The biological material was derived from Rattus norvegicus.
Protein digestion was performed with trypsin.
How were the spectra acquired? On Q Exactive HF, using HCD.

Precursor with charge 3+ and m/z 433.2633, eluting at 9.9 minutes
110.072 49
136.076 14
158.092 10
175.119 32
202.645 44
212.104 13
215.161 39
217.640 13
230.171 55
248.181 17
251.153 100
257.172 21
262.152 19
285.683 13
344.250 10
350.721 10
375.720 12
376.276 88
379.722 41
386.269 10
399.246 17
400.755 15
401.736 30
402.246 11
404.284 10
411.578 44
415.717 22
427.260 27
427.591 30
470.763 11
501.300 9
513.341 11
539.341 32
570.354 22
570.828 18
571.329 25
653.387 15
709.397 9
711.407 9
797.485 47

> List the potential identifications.
(tmt)-RN(deam)GGIGHK(tmt) - 95%

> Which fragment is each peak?
mz,ion
110.07,imm. H
230.17,whole tag
251.15,b2 2+
257.17,y2 2+
285.68,y3 2+
376.28,y1
386.27,b1
399.25,y6 2+
427.26,precursor-H2O 3+
427.59,precursor-NH3 3+
501.30,b2
513.34,y2
570.35,y3
711.41,b5-NH3
797.49,y6

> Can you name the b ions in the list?
b1 and b2.

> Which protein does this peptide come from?
Ig gamma-2B chain C region (Igh-1a, P20761), residues 98 to 105 (other genes whose proteins hold it: 1).

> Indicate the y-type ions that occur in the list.
y1, y2, y3 and y6.